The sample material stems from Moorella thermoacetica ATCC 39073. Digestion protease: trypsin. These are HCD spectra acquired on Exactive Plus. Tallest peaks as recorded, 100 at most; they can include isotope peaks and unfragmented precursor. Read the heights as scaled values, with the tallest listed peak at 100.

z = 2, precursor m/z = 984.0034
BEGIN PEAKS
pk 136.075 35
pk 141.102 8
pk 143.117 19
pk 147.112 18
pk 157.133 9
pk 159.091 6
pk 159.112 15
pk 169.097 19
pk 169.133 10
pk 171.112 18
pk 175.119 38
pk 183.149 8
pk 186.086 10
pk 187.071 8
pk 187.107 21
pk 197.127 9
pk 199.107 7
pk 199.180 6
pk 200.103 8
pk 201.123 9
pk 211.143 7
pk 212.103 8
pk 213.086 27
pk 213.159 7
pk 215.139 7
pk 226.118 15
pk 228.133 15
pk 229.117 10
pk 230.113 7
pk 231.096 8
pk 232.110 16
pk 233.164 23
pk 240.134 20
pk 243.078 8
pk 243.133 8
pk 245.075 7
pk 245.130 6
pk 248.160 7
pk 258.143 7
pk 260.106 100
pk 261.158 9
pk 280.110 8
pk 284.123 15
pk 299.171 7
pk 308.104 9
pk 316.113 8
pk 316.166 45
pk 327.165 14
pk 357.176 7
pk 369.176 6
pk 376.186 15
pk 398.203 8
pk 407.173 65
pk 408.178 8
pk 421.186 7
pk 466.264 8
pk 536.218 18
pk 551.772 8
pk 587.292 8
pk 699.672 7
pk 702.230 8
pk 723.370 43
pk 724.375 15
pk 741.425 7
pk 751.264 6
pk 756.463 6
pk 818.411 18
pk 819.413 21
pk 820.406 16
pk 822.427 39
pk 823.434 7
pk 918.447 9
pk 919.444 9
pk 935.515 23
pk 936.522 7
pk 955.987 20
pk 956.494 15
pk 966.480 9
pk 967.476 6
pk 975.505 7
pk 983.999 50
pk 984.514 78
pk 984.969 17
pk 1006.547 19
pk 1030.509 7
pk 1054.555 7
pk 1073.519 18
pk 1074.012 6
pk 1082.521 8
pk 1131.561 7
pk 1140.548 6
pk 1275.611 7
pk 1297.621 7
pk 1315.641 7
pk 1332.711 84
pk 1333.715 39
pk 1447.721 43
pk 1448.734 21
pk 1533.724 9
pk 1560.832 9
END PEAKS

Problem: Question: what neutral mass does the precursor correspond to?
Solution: 1965.992 Da = 2 × (m/z − 1.00728).

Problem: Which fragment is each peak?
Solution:
mz,ion
260.106,b2
1332.711,y13
407.173,b3
983.999,p^2
723.370,y7
822.427,y8
1333.715,y13+i
935.515,y9
1006.547,y10
536.218,internal-C[+57.0215]FID
147.112,y1
232.110,a2
724.375,y7+i
228.133,internal-VGA
376.186,internal-FID
327.165,internal-PTQ
1560.832,y15
408.178,b3+i
398.203,internal-PTQA
466.264,y4
823.434,y8+i
248.160,y2
421.186,internal-C[+57.0215]FI
936.522,y9+i
357.176,internal-VGAE

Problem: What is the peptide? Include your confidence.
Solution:
1) VC[+57.0215]FIDPTQAIVGAEFATK, 0.99

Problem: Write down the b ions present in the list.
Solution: b2 and b3.

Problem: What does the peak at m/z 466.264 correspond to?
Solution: The ion y4 accounts for m/z 466.264: the last 4 residues (FATK), charge 1+.

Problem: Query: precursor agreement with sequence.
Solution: Since the calculated m/z is 984.0008, the error works out to +2.7 ppm.